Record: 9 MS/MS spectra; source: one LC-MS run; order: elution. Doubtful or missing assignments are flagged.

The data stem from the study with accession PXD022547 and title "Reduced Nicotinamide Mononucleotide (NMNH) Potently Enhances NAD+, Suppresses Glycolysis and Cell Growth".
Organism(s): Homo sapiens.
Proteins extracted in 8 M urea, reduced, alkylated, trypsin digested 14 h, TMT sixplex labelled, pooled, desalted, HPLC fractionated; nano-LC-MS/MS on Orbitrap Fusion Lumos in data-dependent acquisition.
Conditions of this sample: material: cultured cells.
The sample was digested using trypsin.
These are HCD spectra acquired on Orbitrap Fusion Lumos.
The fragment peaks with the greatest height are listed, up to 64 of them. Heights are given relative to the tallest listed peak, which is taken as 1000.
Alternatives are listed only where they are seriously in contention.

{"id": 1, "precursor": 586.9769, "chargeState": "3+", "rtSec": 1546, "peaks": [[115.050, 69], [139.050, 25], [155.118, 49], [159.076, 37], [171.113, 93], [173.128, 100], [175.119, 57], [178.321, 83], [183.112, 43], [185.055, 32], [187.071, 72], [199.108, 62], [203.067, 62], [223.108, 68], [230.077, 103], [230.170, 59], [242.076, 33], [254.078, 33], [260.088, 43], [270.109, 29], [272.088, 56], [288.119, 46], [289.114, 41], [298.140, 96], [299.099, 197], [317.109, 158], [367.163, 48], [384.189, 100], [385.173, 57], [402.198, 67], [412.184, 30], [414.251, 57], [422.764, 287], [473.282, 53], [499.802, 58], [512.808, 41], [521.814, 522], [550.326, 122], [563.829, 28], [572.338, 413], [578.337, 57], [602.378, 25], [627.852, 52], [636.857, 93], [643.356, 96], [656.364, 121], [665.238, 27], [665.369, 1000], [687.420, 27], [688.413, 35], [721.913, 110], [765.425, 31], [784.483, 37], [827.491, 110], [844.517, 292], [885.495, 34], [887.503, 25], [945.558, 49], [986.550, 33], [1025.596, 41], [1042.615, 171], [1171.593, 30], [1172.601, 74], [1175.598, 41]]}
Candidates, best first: {"GGDSIGETPTPGASK(+229.16)R": "very strong, 99%"}
Chemical formula: C70[13C]4H124N21[15N]O27 | Mass error: -1.3 ppm | Matched intensity: 75% | Bond coverage: 9 of 15 | Taxon: Homo sapiens | Observed mass: 1757.909 Da
Fragment annotation:
b2 115.050
int AS 159.076
int IG 171.113
y1 175.119
int DS-18 185.055
int GE 187.071
int TP 199.108
int DS 203.067
b3 230.077
intact tag 230.170
int GDS-18 242.076
int GDS 260.088
int GET-18 270.109
int GET 288.119
a4 289.114
b4-18 299.099
b4 317.109
int GETP 385.173
b5-18 412.184
y6-17^2+ 414.251
y6^2+ 422.764
y8-18^2+ 512.808
y8^2+ 521.814
y9-17^2+ 563.829
y9^2+ 572.338
y3-17 602.378
y10-18^2+ 627.852
y10^2+ 636.857
y11-18^2+ 656.364
y11^2+ 665.369
y12^2+ 721.913
y13^2+ 765.425
y6-17 827.491
y6 844.517
y8-17 1025.596
y8 1042.615

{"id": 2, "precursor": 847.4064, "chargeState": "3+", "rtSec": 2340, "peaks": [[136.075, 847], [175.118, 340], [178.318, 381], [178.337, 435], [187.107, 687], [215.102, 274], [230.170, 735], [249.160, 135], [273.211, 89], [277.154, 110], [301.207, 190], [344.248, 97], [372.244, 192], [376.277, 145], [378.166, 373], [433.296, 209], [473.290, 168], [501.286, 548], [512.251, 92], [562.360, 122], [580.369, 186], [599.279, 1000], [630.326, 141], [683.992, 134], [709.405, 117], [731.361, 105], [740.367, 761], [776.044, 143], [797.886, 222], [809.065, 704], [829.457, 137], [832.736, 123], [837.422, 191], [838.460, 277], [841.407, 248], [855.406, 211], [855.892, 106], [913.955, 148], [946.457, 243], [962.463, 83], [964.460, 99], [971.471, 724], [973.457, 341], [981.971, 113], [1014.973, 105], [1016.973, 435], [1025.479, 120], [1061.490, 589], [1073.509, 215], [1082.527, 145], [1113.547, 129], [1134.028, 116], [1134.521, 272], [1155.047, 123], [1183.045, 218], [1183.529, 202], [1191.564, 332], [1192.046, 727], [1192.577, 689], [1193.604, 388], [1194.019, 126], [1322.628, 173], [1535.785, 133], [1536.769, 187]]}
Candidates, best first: {"DVYLSPRDDGYSTK(+229.16)DSYSSR": "very strong, 99%"}
Chemical formula: C106[13C]4H167N28[15N]O40 | Mass error: -2.2 ppm | Matched intensity: 59% | Bond coverage: 13 of 19 | Observed mass: 2539.197 Da
Fragment annotation:
immonium Y 136.075
y1 175.118
a2 187.107
b2 215.102
intact tag 230.170
int YL-28 249.160
int YL 277.154
b3 378.166
int K(+229.16)D 473.290
y4 512.251
y5 599.279
y9^2+ 630.326
int YSTK(+229.16) 709.405
y11-18^2+ 731.361
y11^2+ 740.367
y18^3+ 776.044
y12^2+ 797.886
y19^3+ 809.065
precursor-18^3+ 841.407
y13^2+ 855.406
b14^2+ 913.955
b8 946.457
b15-18^2+ 962.463
b15^2+ 971.471
y15-17^2+ 973.457
y15^2+ 981.971
b16^2+ 1014.973
y16-17^2+ 1016.973
y16^2+ 1025.479
b9 1061.490
y17-17^2+ 1073.509
y18-17^2+ 1155.047

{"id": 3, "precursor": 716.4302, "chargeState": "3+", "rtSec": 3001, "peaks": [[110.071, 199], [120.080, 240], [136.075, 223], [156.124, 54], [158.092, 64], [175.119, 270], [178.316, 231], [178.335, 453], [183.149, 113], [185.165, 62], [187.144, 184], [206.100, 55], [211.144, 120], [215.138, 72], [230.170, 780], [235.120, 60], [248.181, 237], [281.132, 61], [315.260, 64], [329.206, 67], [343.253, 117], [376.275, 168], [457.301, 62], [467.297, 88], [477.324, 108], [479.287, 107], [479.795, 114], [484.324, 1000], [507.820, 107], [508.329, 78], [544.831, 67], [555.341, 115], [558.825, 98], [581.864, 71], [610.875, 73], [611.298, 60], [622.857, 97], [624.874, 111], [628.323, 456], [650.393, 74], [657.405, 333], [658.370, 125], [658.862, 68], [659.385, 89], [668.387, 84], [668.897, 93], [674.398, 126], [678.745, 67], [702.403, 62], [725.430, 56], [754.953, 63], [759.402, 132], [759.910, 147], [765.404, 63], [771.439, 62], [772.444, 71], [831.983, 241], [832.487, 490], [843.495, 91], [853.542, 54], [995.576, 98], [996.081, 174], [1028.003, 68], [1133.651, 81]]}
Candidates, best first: {"(+229.16)-LNAEK(+229.16)PHSIVDPLVR as its M+1 isotope": "very strong, 99%"}
Chemical formula: C91[13C]8H166N24[15N]2O26 | Matched intensity: 39% | Bond coverage: 7 of 14 | Taxon: Homo sapiens | Observed mass: 2146.269 Da (M+1 peak)
Fragment annotation:
immonium H 110.071
y1-17 158.092
y1 175.119
intact tag 230.170
a1 315.260
b1 343.253
b2 457.301
y4-17 467.297
y4 484.324
b5^2+ 507.820
b7^2+ 624.874
b8-18^2+ 659.385
b8^2+ 668.387
b11^2+ 831.983
b11^2+ M+1 832.487

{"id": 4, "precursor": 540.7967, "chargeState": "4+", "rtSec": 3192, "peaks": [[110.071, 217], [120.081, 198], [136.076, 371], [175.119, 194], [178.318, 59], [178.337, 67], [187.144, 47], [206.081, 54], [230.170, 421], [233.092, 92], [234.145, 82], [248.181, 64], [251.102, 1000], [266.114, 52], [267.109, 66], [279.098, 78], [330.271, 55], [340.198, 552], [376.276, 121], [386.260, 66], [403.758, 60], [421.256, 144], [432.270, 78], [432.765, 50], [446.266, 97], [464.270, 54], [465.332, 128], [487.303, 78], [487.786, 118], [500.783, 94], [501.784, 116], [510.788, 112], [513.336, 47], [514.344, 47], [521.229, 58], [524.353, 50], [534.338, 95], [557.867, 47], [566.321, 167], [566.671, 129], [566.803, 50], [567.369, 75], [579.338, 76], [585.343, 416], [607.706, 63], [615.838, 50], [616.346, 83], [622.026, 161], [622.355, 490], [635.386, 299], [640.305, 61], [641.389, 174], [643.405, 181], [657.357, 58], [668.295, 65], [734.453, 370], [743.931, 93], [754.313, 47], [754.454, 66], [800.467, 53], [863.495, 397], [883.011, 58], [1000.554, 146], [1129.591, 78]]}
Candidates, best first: {"DYQGPLK(+229.16)EHEVTIFVR": "very strong, 99%"}
Chemical formula: C96[13C]4H155N24[15N]O28 | Mass error: -0.0 ppm | Matched intensity: 52% | Bond coverage: 12 of 15 | Taxon: Homo sapiens | Observed mass: 2159.158 Da
Fragment annotation:
immonium H 110.071
immonium F 120.081
immonium Y 136.076
y1 175.119
intact tag 230.170
a2 251.102
int EH 267.109
b2 279.098
y3 421.256
int K(+229.16)E 487.303
y8^2+ 500.783
y4 534.338
y13^3+ 585.343
y5 635.386
y6 734.453
y10^2+ 743.931
y11^2+ 800.467
y7 863.495
y8 1000.554
y9 1129.591

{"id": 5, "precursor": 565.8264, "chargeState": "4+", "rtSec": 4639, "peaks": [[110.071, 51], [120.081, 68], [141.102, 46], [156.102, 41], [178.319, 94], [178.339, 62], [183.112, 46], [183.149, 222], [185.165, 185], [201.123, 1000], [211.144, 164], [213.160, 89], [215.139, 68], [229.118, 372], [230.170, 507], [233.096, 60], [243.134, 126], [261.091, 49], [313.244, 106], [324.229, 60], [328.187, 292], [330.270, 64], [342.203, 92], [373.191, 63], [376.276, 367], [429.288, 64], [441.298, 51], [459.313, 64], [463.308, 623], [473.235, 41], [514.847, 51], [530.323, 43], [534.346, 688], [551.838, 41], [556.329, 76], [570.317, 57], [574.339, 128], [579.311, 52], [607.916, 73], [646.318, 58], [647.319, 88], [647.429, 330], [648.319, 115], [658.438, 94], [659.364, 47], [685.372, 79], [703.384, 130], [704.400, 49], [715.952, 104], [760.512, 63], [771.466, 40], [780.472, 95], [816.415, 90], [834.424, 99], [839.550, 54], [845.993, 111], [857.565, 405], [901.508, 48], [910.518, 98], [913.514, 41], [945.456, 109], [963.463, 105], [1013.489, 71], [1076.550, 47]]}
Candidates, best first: {"DIVIEMEDTK(+229.16)PLLASK(+229.16)": "very strong, 99%"}
Chemical formula: C95[13C]8H176N20[15N]2O31S | Mass error: -1.6 ppm | Matched intensity: 79% | Bond coverage: 14 of 15 | Taxon: Homo sapiens | Observed mass: 2259.276 Da
Fragment annotation:
int PL-28 183.149
int IV-28 185.165
a2 201.123
int PL 211.144
int IV 213.160
int IE-28 215.139
b2 229.118
intact tag 230.170
int EM-28 233.096
int IE 243.134
int EM 261.091
int PLL 324.229
b3 328.187
int VIE 342.203
y1 376.276
y6^2+ 429.288
int TK(+229.16) 459.313
y2 463.308
y3 534.346
int DTK(+229.16)-18 556.329
b5 570.317
int DTK(+229.16) 574.339
y7^2+ 607.916
y4 647.429
y8^2+ 658.438
int EDTK(+229.16) 703.384
y9^2+ 715.952
y5 760.512
y10-18^2+ 771.466
y10^2+ 780.472
y6-18 839.550
y11^2+ 845.993
y6 857.565
y12-18^2+ 901.508
y12^2+ 910.518

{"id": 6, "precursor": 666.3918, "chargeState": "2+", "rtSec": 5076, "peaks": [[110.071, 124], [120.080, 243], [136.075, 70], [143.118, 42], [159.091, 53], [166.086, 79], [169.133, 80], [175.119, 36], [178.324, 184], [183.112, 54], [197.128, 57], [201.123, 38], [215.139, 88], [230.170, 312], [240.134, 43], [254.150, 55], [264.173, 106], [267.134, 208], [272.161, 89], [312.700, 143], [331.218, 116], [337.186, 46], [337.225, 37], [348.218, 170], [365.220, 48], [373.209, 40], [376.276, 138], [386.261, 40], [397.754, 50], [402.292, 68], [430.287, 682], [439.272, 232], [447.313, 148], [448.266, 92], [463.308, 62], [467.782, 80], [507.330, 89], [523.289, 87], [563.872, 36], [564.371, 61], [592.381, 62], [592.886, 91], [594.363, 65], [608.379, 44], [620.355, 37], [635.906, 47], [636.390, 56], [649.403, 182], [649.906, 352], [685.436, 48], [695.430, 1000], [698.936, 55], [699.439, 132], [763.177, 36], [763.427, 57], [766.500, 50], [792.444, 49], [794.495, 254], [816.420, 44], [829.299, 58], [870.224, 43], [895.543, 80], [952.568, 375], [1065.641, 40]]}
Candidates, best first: {"(+229.16)-TVPPAVTGITF": "very strong, 99%"}
Chemical formula: C60[13C]4H103N12[15N]O17 | Mass error: -0.7 ppm | Matched intensity: 54% | Bond coverage: 8 of 10 | Taxon: Homo sapiens | Observed mass: 1330.769 Da
Fragment annotation:
immonium F 120.080
y1 166.086
int VP-28 169.133
int VT-18 183.112
int VP 197.128
int VT 201.123
int IT 215.139
intact tag 230.170
int AVT-18 254.150
y2 267.134
int AVT 272.161
b1 331.218
int VPPA 365.220
int TGIT 373.209
a2 402.292
b2 430.287
int PPAVTG 523.289
b5 695.430
a6 766.500
b6 794.495
b7 895.543
b8 952.568
b9 1065.641

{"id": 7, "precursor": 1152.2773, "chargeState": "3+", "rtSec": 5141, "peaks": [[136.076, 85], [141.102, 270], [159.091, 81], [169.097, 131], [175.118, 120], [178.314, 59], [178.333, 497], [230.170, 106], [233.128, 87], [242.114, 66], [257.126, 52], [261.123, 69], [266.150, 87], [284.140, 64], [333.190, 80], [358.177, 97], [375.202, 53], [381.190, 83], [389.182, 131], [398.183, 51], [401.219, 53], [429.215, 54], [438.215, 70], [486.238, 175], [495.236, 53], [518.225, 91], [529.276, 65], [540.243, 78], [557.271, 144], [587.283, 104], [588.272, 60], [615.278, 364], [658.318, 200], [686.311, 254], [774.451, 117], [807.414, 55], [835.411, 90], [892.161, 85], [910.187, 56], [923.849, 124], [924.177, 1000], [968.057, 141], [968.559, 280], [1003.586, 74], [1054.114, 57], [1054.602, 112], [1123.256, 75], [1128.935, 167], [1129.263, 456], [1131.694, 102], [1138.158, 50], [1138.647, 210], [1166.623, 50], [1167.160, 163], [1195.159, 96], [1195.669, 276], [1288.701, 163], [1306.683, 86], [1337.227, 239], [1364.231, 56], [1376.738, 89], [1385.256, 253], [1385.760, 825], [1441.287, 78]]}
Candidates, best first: {"APPYQEPPWGGPATAPYSLETLK(+229.16)GGTILGTR": "strong, 90%"}
Chemical formula: C156[13C]4H245N38[15N]O46 | Mass error: -1.0 ppm | Matched intensity: 42% | Bond coverage: 14 of 30 | Taxon: Homo sapiens | Observed mass: 3453.810 Da
Fragment annotation:
immonium Y 136.076
a2 141.102
immonium W 159.091
b2 169.097
y1 175.118
intact tag 230.170
b3 266.150
y3 333.190
int PPY 358.177
int PPW 381.190
int PYQ 389.182
int PWGG 398.183
a4 401.219
b4 429.215
int PPWG 438.215
int PPWGG 495.236
int PYQE 518.225
a5 529.276
b5-17 540.243
b5 557.271
int PPYQE 615.278
a6 658.318
b6 686.311
y8 774.451
y16^2+ 968.057
y16^2+ M+1 968.559
y17^2+ 1003.586
y18^2+ 1054.114
y9 1131.694
y20^2+ 1138.158
y22^2+ 1195.159
y25-17^2+ 1376.738
y25^2+ 1385.256
y26-17^2+ 1441.287

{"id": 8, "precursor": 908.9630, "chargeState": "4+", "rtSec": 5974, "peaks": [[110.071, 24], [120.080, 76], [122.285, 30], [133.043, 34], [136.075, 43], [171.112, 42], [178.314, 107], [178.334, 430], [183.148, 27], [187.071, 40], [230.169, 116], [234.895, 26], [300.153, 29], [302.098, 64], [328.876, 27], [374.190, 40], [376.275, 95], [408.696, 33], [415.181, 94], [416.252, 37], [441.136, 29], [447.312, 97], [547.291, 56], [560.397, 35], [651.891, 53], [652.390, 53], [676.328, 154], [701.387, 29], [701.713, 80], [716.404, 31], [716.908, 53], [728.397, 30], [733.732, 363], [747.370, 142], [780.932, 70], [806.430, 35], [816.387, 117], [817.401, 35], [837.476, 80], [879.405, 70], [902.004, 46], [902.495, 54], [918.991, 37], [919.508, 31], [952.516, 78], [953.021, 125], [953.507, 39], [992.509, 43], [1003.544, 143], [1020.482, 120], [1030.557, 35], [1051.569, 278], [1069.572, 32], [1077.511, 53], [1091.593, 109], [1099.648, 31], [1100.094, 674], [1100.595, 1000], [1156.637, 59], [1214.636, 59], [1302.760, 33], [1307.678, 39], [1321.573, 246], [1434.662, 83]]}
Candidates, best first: {"(+229.16)-WMEAC(+57.02)LGEDLPPTTELEEGLRN(-17.03)GVYLAK(+229.16)": "moderate, 65%", "anything else": "very weak, 35%"}
Observed mass: 3631.823 Da
Fragment annotation:
immonium C(cam) 133.043
immonium Y 136.075
int LG 171.112
int GE 187.071
intact tag 230.169
int LGE 300.153
int GED 302.098
y1 376.275
int LGED 415.181
b1 416.252
y2 447.312
b2 547.291
y3 560.397
y10^2+ 651.891
y10^2+ M+1 652.390
b3 676.328
y17^3+ 701.387
y11^2+ 716.404
y11^2+ M+1 716.908
y18^3+ 733.732
b4 747.370
y12^2+ 780.932
y13^2+ 837.476
y14^2+ 902.004
y15^2+ 952.516
y15^2+ M+1 953.021
b6 1020.482
y17^2+ 1051.569
b7 1077.511
y18-17^2+ 1091.593
y18^2+ 1100.094
y18^2+ M+1 1100.595
y19^2+ 1156.637
y10 1302.760
b9 1321.573
b10 1434.662

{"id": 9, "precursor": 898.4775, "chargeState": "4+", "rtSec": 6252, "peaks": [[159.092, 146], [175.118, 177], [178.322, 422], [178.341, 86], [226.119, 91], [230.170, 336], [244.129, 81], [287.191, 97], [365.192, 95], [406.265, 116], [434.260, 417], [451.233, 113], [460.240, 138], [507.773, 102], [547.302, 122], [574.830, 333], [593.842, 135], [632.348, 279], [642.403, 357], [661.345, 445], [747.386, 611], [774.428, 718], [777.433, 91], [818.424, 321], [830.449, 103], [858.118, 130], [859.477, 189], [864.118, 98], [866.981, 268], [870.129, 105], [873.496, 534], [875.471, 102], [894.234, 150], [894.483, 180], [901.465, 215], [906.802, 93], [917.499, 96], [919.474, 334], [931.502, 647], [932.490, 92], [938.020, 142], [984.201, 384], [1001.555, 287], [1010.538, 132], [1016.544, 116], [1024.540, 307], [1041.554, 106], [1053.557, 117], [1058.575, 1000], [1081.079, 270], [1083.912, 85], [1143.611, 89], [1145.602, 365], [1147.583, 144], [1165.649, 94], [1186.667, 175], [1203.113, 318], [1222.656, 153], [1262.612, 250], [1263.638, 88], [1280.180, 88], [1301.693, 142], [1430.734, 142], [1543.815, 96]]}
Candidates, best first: {"GFPTDATLDDIK(+229.16)EWLEDK(+229.16)GQVLNIQMR": "strong, 90%"}
Chemical formula: C154[13C]8H258N38[15N]2O49S | Mass error: -1.3 ppm | Matched intensity: 29% | Bond coverage: 8 of 26 | Taxon: Homo sapiens | Observed mass: 3589.881 Da
Fragment annotation:
immonium W 159.092
y1 175.118
intact tag 230.170
y4 547.302
y5 661.345
y6 774.428
y12^2+ 830.449
b19^3+ 864.118
y7 873.496
b20^3+ 906.802
y8 1001.555
y9-17 1041.554
y9 1058.575